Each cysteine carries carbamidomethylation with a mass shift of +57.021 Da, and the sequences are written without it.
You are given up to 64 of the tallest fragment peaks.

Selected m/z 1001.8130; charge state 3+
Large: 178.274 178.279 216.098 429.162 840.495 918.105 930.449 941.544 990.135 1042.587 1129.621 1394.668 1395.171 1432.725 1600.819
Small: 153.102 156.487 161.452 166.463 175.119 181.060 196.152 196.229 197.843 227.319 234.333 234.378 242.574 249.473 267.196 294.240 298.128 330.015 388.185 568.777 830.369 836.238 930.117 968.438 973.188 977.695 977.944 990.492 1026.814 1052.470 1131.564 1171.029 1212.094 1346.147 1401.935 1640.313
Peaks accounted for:
  175.119 y1 +R
  840.495 y7
  941.544 y8 +T
  1042.587 y9 +T
  1129.621 y10 +S
  1432.725 y13 +SES
  1600.819 y15 +PA
  1346.147 y25²⁺
  1394.668 y26²⁺ +P
  930.117 y26³⁺
  216.098 b2 +SQ
  429.162 PSED internal
  930.449 y26³⁺ 13C
  1395.171 y26²⁺ 13C
Likeliest peptide: SQPSEDVSQADKMPASESSTTPLNILDR
Match probability: 0.90
Not ruled out: -
Modifications: none | Elemental formula: C123H203N35O50S | Calculated monoisotopic mass: 3002.4139 Da | Share of listed intensity explained: 40% | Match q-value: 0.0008 | Protein: Transcriptional repressor OPI1 (OPI1, P21957) | Protein positions: 31-58 | Order not fixed by the main ion series: S1-Q2, S4-M13, P14-A15, S16-S18, P22-D27

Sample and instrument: Sample origin: Saccharomyces cerevisiae. Experimental condition: material: purified proteins (cohesin, Tof1-Csm3, Chl1); treatment: with Mrc1; extract: size exclusion chromatography crosslink enrichment; fraction: SEC fraction 7. The digest was prepared with trypsin. Mass spectrometer: Orbitrap Fusion Lumos.